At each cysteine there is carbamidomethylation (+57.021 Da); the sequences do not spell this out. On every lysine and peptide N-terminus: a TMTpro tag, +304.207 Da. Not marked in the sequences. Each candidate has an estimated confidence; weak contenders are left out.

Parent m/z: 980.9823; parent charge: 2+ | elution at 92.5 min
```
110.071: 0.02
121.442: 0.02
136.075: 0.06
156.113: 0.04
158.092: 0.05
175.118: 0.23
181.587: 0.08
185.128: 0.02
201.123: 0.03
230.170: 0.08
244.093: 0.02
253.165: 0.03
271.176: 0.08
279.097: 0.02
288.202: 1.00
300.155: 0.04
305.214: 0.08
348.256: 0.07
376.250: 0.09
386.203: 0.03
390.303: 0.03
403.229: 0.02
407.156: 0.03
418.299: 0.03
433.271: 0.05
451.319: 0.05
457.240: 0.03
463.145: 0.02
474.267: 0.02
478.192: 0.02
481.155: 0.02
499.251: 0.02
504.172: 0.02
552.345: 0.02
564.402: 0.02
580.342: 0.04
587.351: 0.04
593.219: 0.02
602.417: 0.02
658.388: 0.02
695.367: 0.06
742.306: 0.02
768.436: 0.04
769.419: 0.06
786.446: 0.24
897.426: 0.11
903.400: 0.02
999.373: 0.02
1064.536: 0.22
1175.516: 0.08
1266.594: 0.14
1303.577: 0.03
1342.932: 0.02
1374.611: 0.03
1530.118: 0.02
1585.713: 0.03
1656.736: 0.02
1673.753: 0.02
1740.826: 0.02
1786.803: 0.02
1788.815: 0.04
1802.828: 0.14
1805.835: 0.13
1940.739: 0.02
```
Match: AGFDSDYDQALADIR
Reliability: very strong
Mods: only the fixed ones | Formula: C79[13C]7H130N20[15N]2O30 | Monoisotopic mass: 1959.9499 Da | Mass error: +0.1 ppm | Share of listed intensity explained: 76% | Bond coverage: 12 of 14 | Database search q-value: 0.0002 | Taxon: Mus musculus | Precursor neutral mass: 1959.950 Da | Order not shown by the fragments: S5-D6, Y7-D8
Ions assigned:
```
110.071: 0.02 n/a
121.442: 0.02 n/a
136.075: 0.06 imm. Y
156.113: 0.04 n/a
158.092: 0.05 y1-17
175.118: 0.23 y1
181.587: 0.08 n/a
185.128: 0.02 internal AL
201.123: 0.03 n/a
230.170: 0.08 n/a
244.093: 0.02 internal DQ
253.165: 0.03 n/a
271.176: 0.08 y2-17
279.097: 0.02 internal DY
288.202: 1.00 y2
300.155: 0.04 internal LAD
305.214: 0.08 tag ion
348.256: 0.07 a1
376.250: 0.09 b1
386.203: 0.03 y3-17
390.303: 0.03 n/a
403.229: 0.02 y3
407.156: 0.03 internal YDQ
418.299: 0.03 n/a
433.271: 0.05 b2
451.319: 0.05 n/a
457.240: 0.03 y4-17
463.145: 0.02 n/a
474.267: 0.02 y4
478.192: 0.02 internal YDQA
481.155: 0.02 internal DSDY
499.251: 0.02 n/a
504.172: 0.02 n/a
552.345: 0.02 a3
564.402: 0.02 n/a
580.342: 0.04 b3
587.351: 0.04 y5
593.219: 0.02 n/a
602.417: 0.02 n/a
658.388: 0.02 y6
695.367: 0.06 b4
742.306: 0.02 n/a
768.436: 0.04 y7-18
769.419: 0.06 y7-17
786.446: 0.24 y7
897.426: 0.11 b6
903.400: 0.02 n/a
999.373: 0.02 n/a
1064.536: 0.22 y9
1175.516: 0.08 b8
1266.594: 0.14 y11
1303.577: 0.03 b9
1342.932: 0.02 n/a
1374.611: 0.03 b10
1530.118: 0.02 n/a
1585.713: 0.03 y14
1656.736: 0.02 b13-17
1673.753: 0.02 b13
1740.826: 0.02 n/a
1786.803: 0.02 n/a
1788.815: 0.04 n/a
1802.828: 0.14 n/a
1805.835: 0.13 n/a
1940.739: 0.02 n/a
```

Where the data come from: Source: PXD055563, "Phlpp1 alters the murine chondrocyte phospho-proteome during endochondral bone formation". The biological source of the sample is Mus musculus. Recorded for this sample: material: chondrocytes; extract: total protein (unenriched); fraction: 03. Digest: trypsin. Run on Orbitrap Fusion Lumos.